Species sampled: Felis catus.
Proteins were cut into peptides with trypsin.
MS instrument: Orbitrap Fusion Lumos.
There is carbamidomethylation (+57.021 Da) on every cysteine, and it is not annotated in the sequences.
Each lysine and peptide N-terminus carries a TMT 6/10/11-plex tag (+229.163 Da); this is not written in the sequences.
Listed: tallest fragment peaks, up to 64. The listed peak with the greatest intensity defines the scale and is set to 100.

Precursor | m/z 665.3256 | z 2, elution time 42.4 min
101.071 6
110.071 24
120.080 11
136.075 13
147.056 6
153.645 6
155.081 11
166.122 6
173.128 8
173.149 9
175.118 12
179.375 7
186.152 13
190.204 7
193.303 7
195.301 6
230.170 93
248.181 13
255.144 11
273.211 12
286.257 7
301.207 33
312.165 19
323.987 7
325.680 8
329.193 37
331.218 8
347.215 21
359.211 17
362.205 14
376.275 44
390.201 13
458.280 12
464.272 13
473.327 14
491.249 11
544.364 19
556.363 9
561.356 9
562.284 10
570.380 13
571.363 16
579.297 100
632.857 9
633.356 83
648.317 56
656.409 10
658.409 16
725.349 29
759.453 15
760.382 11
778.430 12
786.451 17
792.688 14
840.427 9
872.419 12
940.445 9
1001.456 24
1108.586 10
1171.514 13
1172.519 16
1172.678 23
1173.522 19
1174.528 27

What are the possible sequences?
CTAYFEGPR
Reliability: 99%

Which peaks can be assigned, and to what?
120.080: F immonium
136.075: Y immonium
175.118: y1
230.170: intact tag
255.144: y2-NH3
312.165: y3-NH3
329.193: y3
362.205: a1
390.201: b1
491.249: b2
562.284: b3
725.349: b4
872.419: b5
940.445: y8
1001.456: b6
Apparently also in the isolation window: EVLTNPAK, charge 2, m/z 665.41; its peaks: y1 376.275, b2 458.280, y3 544.364, b3 571.363, y4 658.409, y5 759.453, b5 786.451